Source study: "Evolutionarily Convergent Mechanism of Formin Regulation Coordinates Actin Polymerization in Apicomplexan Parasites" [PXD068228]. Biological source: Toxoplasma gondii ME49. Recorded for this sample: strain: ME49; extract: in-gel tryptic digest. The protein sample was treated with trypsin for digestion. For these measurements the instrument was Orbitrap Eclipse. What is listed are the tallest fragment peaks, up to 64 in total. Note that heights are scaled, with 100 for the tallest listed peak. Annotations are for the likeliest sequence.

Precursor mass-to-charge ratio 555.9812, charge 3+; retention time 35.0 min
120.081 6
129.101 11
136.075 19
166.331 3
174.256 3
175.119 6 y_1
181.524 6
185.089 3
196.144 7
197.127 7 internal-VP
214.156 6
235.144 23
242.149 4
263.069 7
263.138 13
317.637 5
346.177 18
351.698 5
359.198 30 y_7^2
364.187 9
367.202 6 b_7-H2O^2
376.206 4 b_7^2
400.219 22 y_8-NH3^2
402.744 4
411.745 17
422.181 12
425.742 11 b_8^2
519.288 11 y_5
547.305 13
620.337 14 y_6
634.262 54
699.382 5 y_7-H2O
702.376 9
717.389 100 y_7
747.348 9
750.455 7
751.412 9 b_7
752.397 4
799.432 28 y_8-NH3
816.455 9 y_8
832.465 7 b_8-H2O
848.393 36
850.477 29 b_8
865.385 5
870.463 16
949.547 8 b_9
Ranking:
1. HKVTVEGVVPTSASVR | 90%
Backbone bonds with an ion: 6 of 15 | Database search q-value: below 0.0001 | Protein match: CRAL/TRIO domain-containing protein (TGME49_297180, S8FEB8) | Residues: 154-169 | Species: Toxoplasma gondii | Observed mass: 1664.922 Da | Order not shown by the fragments: H1-G7, S12-V15